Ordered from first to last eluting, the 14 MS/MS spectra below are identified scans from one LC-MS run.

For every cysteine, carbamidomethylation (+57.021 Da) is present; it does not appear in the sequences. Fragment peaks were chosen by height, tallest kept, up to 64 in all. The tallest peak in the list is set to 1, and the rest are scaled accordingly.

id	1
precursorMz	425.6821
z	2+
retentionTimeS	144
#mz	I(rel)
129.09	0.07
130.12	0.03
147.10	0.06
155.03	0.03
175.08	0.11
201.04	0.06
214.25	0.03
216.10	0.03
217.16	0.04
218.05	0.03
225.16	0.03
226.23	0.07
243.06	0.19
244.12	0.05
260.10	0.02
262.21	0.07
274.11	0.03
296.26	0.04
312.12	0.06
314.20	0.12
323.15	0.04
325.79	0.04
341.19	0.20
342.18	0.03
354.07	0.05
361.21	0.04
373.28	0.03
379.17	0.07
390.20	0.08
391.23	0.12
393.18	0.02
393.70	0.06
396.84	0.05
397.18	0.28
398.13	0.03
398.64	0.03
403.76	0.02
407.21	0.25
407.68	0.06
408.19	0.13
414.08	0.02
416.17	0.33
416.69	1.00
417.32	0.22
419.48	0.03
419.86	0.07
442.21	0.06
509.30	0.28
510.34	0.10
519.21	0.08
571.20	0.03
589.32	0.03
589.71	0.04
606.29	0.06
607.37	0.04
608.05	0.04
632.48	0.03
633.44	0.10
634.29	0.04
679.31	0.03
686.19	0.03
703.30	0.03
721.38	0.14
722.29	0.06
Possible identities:
  EAMQEDK | 99%
Peak assignments:
147.10 y1
201.04 b2
262.21 y2
314.20 b3-H2O
391.23 y3
416.69 parent-H2O 2+
442.21 b4-H2O
519.21 y4
571.20 b5-H2O
589.32 b5
686.19 b6-H2O
721.38 y6
722.29 y6 iso1

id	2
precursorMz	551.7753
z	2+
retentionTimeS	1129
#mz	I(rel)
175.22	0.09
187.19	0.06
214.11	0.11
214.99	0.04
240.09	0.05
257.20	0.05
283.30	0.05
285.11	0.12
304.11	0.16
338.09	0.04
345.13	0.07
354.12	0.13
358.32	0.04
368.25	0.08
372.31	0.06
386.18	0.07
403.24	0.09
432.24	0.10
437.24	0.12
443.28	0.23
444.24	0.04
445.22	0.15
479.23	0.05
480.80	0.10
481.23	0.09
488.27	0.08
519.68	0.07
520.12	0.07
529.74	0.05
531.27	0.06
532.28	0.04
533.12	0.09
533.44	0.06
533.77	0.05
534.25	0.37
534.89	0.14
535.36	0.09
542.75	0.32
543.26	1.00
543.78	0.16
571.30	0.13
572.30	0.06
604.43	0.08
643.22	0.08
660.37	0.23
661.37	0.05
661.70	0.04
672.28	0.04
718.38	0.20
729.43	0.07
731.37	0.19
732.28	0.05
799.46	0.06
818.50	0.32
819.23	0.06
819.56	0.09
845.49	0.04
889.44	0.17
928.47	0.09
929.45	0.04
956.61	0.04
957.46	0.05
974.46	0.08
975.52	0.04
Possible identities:
  AAAASAEQVER | 99%
Peak assignments:
175.22 y1
214.11 b3
257.20 a4
285.11 b4
304.11 y2
354.12 b5-H2O
372.31 b5
386.18 y3-NH3
403.24 y3
443.28 b6
444.24 b6 iso1
445.22 y8 2+
480.80 y9 2+
531.27 y4
543.26 parent-H2O 2+
572.30 b7
643.22 y5-NH3
660.37 y5
661.37 y5 iso1
731.37 y6
732.28 y6 iso1
799.46 b9
818.50 y7
889.44 y8
928.47 b10
929.45 b10 iso1

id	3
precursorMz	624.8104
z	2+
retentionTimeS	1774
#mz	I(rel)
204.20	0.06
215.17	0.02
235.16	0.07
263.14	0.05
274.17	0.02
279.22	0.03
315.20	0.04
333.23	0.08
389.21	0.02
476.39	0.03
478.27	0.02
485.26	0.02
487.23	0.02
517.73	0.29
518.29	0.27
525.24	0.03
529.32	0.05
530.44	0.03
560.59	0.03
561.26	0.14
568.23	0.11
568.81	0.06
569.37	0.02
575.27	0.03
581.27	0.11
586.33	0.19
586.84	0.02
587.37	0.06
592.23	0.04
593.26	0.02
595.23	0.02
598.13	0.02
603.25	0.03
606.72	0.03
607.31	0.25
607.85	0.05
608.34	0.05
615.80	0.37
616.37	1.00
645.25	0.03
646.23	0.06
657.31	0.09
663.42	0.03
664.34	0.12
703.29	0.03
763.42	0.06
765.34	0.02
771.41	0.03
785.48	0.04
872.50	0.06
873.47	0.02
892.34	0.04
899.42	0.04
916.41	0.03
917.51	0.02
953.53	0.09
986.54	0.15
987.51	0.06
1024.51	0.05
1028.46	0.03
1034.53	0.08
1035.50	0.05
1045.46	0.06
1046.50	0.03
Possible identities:
  VYNTNAGPVEGK | 99%
Peak assignments:
204.20 y2
235.16 a2
263.14 b2
315.20 y3-H2O
333.23 y3
478.27 b4
529.32 y5
586.33 y6
592.23 b5
615.80 parent-H2O 2+
645.25 b6-H2O
646.23 b6-NH3
657.31 y7
663.42 b6
703.29 b7-NH3
771.41 y8
872.50 y9
873.47 y9 iso1
899.42 b9-NH3
916.41 b9
986.54 y10
987.51 y10 iso1
1028.46 b10-NH3
1045.46 b10
1046.50 b10 iso1

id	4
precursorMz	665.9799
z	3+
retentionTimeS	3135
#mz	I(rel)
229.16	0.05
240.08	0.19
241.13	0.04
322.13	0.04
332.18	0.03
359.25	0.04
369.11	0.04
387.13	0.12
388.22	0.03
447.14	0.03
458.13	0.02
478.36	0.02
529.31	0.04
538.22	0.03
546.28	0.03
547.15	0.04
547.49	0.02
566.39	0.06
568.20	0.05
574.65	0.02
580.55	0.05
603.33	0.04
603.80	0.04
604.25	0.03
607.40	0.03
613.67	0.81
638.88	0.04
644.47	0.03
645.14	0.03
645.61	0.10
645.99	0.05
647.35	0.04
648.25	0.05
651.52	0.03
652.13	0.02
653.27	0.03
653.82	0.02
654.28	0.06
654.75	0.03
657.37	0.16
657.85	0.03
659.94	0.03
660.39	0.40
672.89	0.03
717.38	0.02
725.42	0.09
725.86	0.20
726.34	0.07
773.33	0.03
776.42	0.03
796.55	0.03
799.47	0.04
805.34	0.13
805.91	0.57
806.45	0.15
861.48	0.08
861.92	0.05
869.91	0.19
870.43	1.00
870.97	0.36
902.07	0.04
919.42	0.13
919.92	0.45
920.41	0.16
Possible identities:
  GTVECDEASQM(ox)LIVDGKK | 99%
Peak assignments:
240.08 b3-H2O
332.18 y3
369.11 b4-H2O
387.13 b4
388.22 b4 iso1
447.14 y4
546.28 y5
547.15 b5
603.33 y11 2+
613.67 y16 3+
725.42 y13 2+
805.34 y14 2+
869.91 y15 2+
919.92 y16 2+

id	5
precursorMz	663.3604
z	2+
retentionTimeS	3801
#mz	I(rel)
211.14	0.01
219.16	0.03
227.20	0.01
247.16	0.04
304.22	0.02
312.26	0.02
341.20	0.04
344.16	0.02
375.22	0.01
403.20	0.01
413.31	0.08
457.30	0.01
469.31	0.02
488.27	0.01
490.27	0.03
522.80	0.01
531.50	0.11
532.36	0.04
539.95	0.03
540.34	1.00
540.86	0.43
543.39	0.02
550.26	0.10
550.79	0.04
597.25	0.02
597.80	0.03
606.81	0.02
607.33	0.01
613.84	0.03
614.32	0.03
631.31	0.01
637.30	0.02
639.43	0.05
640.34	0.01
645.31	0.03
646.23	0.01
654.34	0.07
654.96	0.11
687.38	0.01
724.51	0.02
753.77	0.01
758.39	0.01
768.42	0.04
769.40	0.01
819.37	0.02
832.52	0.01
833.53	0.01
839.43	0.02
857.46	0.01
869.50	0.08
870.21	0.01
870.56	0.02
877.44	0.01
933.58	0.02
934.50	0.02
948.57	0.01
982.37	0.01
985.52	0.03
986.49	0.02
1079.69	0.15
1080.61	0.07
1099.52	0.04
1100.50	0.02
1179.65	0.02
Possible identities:
  VFPLTEAVQGHK | 99%
Peak assignments:
219.16 a2
247.16 b2
341.20 y3
469.31 y4
531.50 y10-H2O 2+
540.34 b5-H2O or y10 2+
550.26 y5-H2O
613.84 y11 2+
639.43 y6
640.34 y6 iso1
654.34 parent-H2O 2+
768.42 y7
769.40 y7 iso1
869.50 y8
985.52 b9
986.49 b9 iso1
1079.69 y10
1080.61 y10 iso1

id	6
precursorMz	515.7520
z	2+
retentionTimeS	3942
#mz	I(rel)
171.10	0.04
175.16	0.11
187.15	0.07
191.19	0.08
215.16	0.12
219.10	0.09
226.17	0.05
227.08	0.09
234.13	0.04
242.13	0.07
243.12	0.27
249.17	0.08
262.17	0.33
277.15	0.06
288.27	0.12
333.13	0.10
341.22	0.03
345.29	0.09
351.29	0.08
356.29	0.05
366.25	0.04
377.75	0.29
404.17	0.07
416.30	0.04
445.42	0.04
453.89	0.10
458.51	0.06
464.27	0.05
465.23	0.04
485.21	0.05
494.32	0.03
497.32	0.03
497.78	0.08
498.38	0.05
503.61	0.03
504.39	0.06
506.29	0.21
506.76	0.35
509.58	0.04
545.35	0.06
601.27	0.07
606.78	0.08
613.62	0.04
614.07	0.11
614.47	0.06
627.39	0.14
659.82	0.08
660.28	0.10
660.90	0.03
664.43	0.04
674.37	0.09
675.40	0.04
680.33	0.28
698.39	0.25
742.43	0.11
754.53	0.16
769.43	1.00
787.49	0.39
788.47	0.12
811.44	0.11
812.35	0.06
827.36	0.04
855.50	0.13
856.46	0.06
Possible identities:
  TCAAYLFGK | 99%
Peak assignments:
187.15 y2-NH3
234.13 a2
262.17 b2
333.13 b3
351.29 y3
404.17 b4
464.27 y4
506.76 parent-H2O 2+
627.39 y5
680.33 b6
698.39 y6
769.43 y7
827.36 b7

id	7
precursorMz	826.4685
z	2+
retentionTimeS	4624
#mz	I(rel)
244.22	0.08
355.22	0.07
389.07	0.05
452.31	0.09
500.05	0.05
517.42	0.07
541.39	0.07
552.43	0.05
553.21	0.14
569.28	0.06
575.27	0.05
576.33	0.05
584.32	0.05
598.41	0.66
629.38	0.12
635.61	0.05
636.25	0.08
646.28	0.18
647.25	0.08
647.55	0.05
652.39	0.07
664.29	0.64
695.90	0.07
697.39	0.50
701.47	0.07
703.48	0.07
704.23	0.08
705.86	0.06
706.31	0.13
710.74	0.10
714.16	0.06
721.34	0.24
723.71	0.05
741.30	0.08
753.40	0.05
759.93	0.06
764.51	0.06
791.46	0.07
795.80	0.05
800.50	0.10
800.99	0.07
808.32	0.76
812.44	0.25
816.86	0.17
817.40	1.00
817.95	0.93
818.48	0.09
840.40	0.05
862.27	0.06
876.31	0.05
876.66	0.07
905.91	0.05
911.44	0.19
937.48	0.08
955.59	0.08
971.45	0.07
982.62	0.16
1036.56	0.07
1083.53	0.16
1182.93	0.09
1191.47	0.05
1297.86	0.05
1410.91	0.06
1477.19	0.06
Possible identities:
  QLLDVTAVDVPTRPK | 99%
Peak assignments:
244.22 y2
355.22 b3
452.31 b4-H2O
541.39 a5
552.43 b5-NH3
569.28 b5
598.41 y5
652.39 b6-H2O
697.39 y6
706.31 y13 2+
741.30 b7
812.44 y7
817.40 parent-H2O 2+
840.40 b8
911.44 y8
937.48 b9-H2O
955.59 b9
982.62 y9
1036.56 b10-H2O
1083.53 y10
1182.93 y11
1297.86 y12
1410.91 y13

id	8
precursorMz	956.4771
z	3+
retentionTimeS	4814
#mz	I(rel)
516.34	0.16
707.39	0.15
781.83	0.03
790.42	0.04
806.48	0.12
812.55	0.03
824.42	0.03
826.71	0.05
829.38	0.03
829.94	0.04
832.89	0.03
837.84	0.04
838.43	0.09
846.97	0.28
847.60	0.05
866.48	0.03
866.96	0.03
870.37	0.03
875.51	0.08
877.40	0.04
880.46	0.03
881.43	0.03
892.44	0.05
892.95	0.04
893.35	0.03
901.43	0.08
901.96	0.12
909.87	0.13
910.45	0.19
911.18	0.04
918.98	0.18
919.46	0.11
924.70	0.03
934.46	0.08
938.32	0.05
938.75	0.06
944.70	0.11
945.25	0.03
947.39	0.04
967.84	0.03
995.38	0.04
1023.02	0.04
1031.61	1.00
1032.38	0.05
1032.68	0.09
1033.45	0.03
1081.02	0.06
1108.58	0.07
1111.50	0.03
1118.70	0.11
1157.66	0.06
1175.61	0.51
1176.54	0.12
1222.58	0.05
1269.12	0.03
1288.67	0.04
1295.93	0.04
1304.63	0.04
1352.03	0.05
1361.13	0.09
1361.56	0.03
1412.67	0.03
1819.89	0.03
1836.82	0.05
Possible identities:
  TNNTVTHLNLNENNLGSPGAVSM(ox)AAAIK | 99%
Peak assignments:
516.34 y11 2+
707.39 y7
790.42 b14 2+
806.48 y8
846.97 b15 2+ or y25 3+
866.48 b16-H2O 2+
875.51 b16 2+
877.40 y9
880.46 y18 2+
909.87 b17-H2O 2+
918.98 b17 2+
934.46 y10
995.38 b9
1031.61 y11
1081.02 b21 2+
1108.58 b10
1118.70 y12
1157.66 y13-H2O
1175.61 y13
1176.54 y13 iso1
1222.58 b11
1269.12 b25 2+
1288.67 y14
1304.63 b26 2+
1361.13 b27 2+
1819.89 b17-NH3
1836.82 b17

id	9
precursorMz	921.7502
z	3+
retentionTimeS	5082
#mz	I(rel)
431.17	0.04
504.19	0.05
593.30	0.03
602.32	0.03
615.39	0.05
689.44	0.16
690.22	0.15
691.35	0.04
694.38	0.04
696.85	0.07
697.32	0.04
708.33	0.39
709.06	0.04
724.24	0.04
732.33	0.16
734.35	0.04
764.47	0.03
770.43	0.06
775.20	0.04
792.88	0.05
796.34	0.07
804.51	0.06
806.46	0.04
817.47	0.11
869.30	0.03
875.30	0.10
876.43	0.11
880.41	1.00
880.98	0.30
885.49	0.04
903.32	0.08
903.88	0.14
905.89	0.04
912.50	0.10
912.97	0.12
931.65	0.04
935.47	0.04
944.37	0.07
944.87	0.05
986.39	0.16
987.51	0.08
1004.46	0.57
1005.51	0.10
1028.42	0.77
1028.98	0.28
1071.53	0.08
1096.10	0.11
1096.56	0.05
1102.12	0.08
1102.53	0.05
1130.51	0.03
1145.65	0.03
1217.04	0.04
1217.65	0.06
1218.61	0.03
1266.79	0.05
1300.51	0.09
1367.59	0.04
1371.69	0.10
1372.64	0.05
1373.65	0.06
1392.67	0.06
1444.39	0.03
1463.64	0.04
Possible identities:
  VDMQSFPAQPAQAPQYEADPAMQSR | 90%
Peak assignments:
689.44 y6
696.85 y12 2+
708.33 b6
732.33 y13 2+
796.34 y14 2+
804.51 y7
875.30 y8
876.43 b8
880.41 y16 2+ or b16 2+
944.37 y17 2+
986.39 b9-H2O or y9-H2O
1004.46 y9 or b9
1028.42 y19 2+
1102.12 y20 2+
1145.65 y21 2+
1300.51 b12
1371.69 b13
1372.64 b13 iso1
1392.67 y12
1463.64 y13

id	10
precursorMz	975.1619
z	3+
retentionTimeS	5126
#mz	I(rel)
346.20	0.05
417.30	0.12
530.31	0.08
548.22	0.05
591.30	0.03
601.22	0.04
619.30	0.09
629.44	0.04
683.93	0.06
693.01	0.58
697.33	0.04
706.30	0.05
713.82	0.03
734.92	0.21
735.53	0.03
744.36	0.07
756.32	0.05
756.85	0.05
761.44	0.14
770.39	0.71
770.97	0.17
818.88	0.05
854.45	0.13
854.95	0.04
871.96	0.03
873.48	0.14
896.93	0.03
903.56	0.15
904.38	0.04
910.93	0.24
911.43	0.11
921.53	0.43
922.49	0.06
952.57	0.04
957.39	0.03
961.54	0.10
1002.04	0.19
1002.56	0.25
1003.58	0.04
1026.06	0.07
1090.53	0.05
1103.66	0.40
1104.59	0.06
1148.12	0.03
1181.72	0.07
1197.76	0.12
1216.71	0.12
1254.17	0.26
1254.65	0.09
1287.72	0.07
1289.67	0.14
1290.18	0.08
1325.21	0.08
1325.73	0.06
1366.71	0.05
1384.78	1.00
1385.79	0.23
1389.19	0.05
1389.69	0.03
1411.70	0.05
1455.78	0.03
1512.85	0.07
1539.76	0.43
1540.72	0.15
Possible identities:
  IFLHHSSVPYTEGAPALTEEDVLAAQK | 99%
Peak assignments:
346.20 y3
417.30 y4
530.31 y5
591.30 b10 2+
629.44 y6
683.93 y13-H2O 2+
693.01 y13 2+
706.30 b12 2+
734.92 b13 2+
735.53 b6
744.36 y7
756.85 y15 2+
761.44 b14-H2O 2+
770.39 b14 2+
818.88 b15 2+
854.45 b16 2+
871.96 y17 2+
873.48 y8
903.56 b8-H2O
904.38 b8-H2O iso1
910.93 b17 2+
921.53 b8
922.49 b8 iso1
952.57 b18-H2O 2+
961.54 b18 2+
1002.04 y19 2+
1002.56 y9
1003.58 y9 iso1
1026.06 b19 2+
1090.53 b20 2+
1103.66 y10
1104.59 y10 iso1
1148.12 b21 2+
1181.72 b10
1197.76 b22 2+
1216.71 y11
1254.17 b23 2+
1287.72 y12
1289.67 b24 2+
1325.21 b25 2+
1384.78 y13
1385.79 y13 iso1
1389.19 b26 2+
1411.70 b12
1455.78 y14
1512.85 y15
1539.76 b14
1540.72 b14 iso1

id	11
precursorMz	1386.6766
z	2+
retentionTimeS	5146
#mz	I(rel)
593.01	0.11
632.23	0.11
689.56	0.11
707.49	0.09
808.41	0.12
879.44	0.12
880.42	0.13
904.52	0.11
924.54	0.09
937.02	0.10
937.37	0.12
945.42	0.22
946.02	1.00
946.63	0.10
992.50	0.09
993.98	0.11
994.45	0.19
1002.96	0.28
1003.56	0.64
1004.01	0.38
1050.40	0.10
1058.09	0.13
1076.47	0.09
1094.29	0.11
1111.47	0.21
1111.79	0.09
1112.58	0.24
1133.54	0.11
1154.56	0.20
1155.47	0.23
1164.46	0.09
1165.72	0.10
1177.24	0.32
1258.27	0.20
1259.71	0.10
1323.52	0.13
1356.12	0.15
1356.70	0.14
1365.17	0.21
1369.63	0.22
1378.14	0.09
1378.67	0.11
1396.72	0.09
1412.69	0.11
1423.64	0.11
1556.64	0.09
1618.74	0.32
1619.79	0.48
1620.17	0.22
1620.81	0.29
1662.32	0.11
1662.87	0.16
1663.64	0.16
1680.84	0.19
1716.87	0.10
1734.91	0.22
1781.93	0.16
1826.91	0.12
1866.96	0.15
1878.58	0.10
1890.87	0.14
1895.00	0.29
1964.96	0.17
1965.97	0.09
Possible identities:
  AVAQPVSDDRDIQNVATIATGSEAMGR | 90%
Peak assignments:
632.23 y6-H2O or y13 2+
689.56 y14 2+ or b13-H2O 2+
707.49 y7
808.41 y8
879.44 y9
945.42 y18 2+
992.50 y10
1002.96 y19 2+
1076.47 y11-NH3
1154.56 b11
1164.46 y12
1618.74 y16
1662.87 b16-NH3
1716.87 y17-NH3
1964.96 b19
1965.97 b19 iso1

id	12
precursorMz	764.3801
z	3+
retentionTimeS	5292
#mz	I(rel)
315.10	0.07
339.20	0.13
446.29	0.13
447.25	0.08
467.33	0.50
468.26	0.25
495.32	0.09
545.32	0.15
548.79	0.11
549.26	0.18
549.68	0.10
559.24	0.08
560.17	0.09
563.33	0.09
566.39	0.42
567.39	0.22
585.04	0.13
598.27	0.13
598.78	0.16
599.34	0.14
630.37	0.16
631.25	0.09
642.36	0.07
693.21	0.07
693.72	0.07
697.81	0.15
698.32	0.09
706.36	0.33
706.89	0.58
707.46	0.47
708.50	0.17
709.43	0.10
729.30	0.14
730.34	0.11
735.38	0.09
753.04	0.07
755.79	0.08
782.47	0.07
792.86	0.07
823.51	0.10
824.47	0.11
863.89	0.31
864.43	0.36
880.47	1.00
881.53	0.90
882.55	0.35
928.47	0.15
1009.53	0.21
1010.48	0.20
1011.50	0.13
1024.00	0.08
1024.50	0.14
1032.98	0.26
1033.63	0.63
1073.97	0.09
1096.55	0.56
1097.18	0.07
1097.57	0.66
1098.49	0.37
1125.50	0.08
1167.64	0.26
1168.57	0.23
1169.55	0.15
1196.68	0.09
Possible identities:
  VKPIGAPGCPFASEGDYVDALK | 99%
Peak assignments:
446.29 y4
467.33 a5
495.32 b5
545.32 y5
548.79 y10 2+
566.39 b6
598.27 b12 2+
706.36 y13 2+ or b14 2+
792.86 b16 2+
823.51 y7
863.89 y16 2+
880.47 y8 or b9
1009.53 y9
1032.98 y20 2+
1096.55 y10
1167.64 y11
1168.57 y11 iso1

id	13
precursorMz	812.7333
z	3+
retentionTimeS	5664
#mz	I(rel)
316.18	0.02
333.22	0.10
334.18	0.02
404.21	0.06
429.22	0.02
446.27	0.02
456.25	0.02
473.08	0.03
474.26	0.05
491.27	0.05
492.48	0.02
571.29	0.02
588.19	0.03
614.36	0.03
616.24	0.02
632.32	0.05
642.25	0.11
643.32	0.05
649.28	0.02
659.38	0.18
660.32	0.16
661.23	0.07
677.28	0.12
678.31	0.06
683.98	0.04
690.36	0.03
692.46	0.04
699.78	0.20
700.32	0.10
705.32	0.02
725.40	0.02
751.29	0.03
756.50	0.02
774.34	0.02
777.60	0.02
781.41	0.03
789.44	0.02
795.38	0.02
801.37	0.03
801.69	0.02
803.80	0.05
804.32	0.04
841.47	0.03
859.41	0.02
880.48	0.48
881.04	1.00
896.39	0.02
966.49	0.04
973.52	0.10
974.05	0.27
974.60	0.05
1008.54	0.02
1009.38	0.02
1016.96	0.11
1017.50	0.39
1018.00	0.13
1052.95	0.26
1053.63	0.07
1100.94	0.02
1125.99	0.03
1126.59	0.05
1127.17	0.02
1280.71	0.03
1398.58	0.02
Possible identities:
  ANFASWPDPVAAATYGYQPGKPK | 90%
Peak assignments:
333.22 b3
404.21 b4
474.26 b5-NH3
491.27 b5
614.36 b12 2+
659.38 b6-H2O
677.28 b6
678.31 b6 iso1
700.32 b14 2+
756.50 b7-H2O
801.37 b16-H2O 2+
880.48 y17 2+
973.52 y18 2+
1017.50 y19 2+
1052.95 y20 2+
1280.71 y12

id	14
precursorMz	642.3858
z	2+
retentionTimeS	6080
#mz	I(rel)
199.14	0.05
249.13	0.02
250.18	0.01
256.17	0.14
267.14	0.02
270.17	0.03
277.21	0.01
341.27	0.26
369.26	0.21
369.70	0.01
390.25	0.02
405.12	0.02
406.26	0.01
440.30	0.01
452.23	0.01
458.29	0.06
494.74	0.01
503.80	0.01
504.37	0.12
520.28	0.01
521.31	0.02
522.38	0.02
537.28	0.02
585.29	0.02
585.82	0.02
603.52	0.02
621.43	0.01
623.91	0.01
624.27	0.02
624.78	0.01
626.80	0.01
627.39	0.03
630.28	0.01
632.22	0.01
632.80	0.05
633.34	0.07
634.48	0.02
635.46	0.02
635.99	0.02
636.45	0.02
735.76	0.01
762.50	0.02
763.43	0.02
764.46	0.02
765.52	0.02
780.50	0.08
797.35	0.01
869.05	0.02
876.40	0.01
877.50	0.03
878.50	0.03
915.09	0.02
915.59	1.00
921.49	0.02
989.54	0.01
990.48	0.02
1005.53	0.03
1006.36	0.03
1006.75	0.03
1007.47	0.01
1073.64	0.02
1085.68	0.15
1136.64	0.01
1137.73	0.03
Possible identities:
  VVGLPTNVPFLK | 99%
Peak assignments:
199.14 b2
256.17 b3
341.27 a4
369.26 b4
458.29 y8 2+
504.37 y4
633.34 parent-H2O 2+
762.50 b8-H2O
780.50 b8
877.50 b9
915.59 y8
1085.68 y10
1137.73 b11

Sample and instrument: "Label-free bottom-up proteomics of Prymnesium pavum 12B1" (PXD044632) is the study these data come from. Sample from Prymnesium parvum. The sample: strain: 12B1; material: lyophilized cell pellet; extract: tryptic peptides (urea/SDS lysate). Protein digestion was performed with trypsin. MS instrument: Orbitrap Fusion | fragmentation: CID. MS2 resolution: low (0.5 m/z tolerance).